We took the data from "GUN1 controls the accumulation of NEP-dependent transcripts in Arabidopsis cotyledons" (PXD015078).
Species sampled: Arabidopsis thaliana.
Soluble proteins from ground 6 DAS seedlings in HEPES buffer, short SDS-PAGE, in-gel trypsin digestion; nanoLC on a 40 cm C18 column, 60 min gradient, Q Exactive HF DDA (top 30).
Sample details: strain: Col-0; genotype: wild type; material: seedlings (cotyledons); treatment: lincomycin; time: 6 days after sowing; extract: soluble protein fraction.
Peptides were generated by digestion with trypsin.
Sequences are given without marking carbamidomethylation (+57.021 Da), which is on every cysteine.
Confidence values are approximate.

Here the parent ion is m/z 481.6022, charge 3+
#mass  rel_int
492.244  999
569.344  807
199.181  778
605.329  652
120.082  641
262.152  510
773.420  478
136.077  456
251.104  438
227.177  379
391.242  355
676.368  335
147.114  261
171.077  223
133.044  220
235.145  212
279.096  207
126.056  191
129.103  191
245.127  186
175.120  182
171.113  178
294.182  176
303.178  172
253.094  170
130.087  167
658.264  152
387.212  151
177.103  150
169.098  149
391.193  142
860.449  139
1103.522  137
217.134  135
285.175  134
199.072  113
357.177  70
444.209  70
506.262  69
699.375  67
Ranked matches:
1. LILGADSPAITESR 99%
Theoretical neutral mass: 1441.7777 Da
Mass error: +4.9 ppm
Explained intensity: 47%
Cleavages seen: 9 of 13
Assignments: 169.098 int PA | 171.113 int LG | 175.120 y1 | 199.181 a2 | 227.177 b2 | 245.127 y2-NH3 | 262.152 y2 | 357.177 int LGAD | 387.212 y7++ | 391.193 y3 | 492.244 y4 | 605.329 y5 | 676.368 y6 | 773.420 y7 | 860.449 y8